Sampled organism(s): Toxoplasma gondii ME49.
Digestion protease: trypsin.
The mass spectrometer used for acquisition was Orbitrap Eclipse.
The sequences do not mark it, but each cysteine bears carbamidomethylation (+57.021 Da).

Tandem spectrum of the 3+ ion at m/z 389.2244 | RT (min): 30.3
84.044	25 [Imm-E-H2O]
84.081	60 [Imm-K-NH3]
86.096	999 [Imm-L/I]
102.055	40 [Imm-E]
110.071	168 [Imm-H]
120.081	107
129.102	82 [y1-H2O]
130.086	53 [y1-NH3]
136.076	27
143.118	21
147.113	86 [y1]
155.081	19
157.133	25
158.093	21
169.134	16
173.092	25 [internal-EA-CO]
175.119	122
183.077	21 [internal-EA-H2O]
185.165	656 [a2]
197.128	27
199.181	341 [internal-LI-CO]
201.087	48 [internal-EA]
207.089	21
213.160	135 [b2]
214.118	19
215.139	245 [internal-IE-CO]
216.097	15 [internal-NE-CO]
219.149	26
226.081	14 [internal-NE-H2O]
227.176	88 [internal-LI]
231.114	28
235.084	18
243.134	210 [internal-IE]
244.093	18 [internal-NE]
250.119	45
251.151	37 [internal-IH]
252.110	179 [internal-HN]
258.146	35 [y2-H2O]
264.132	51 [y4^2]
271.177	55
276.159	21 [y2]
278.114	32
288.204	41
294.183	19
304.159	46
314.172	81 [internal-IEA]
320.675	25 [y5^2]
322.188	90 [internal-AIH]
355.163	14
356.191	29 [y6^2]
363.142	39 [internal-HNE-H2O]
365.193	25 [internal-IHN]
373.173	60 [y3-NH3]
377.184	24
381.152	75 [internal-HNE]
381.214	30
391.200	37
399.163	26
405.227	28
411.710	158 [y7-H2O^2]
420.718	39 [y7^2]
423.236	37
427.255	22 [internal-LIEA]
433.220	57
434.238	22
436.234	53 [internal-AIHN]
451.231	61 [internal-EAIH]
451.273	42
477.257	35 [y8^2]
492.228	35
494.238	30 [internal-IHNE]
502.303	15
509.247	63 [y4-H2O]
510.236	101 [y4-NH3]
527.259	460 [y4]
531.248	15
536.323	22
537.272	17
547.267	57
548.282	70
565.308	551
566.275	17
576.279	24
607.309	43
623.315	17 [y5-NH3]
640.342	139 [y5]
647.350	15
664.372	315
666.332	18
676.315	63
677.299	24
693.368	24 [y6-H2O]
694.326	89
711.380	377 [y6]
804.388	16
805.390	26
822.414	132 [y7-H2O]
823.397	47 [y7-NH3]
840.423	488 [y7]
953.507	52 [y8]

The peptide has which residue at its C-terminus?
Lysine (K)

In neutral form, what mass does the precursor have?
A neutral mass of 1164.651 Da follows from (m/z − 1.00728) × 3.

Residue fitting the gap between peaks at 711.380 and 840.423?
Gap: 129.043 | Match: glutamate (E) | Residue mass: 129.043

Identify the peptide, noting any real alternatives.
VLIEAIHNEK, probability 99%

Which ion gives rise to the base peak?
m/z 86.096: Imm-L/I, the immonium ion of leucine or isoleucine.

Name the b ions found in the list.
b2.

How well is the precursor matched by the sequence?
Referenced to the computed m/z of 389.2240, the error is +0.9 ppm.